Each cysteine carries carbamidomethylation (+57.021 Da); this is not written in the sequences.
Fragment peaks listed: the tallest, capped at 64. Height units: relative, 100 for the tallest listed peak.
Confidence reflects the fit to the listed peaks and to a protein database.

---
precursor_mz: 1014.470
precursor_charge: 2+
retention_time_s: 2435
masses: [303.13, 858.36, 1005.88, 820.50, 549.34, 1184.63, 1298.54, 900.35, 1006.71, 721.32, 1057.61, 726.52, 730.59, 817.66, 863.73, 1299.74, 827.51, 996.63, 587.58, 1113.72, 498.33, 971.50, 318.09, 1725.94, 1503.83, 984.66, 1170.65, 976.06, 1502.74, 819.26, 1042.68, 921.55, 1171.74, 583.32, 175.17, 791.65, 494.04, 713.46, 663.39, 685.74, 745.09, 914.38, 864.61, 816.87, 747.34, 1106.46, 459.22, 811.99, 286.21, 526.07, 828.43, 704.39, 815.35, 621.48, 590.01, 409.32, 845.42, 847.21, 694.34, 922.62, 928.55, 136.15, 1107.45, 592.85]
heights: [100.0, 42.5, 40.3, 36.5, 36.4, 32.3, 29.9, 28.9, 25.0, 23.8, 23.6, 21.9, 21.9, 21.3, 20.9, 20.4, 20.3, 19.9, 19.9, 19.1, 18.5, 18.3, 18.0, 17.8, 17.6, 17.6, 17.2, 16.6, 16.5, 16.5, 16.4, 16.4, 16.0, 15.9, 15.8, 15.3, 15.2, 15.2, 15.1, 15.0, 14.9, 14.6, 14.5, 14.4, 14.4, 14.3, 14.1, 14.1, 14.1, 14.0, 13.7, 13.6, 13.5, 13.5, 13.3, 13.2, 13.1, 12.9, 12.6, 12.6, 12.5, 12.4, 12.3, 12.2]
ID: SLTSHGFNAAALHGDMDQR (confident, 99%)
Modifications: none; Monoisotopic mass: 2026.9279 Da; Explained intensity: 53%; Bond coverage: 13 of 18; Order not fixed by the main ion series: S1-S4, G14-D15, M16-D17
What each peak is: 303.13 y2; 858.36 y7; 1005.88 precursor-18^2; 820.50 y15^2; 549.34 y4; 1184.63 y11; 1298.54 y12; 721.32 y6; 1057.61 b11; 730.59 b7; 827.51 b8-17; 1113.72 y10; 498.33 a5; 971.50 y8; 1725.94 b17; 1503.83 y14 M+1; 1170.65 b12; 1502.74 y14; 1042.68 y9; 1171.74 b12 M+1; 583.32 b6; 175.17 y1; 494.04 b10^2; 286.21 y2-17; 828.43 b8-17 M+1; 704.39 y6-17; 592.85 y11^2

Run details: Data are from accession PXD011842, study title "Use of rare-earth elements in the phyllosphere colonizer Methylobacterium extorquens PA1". Species: Methylorubrum extorquens PA1. Sample details: strain: PA1; material: bacterial cells. For digestion, trypsin was used. These are HCD spectra acquired on Orbitrap Fusion. Fragments were measured at unit resolution, so match them within 0.5 m/z.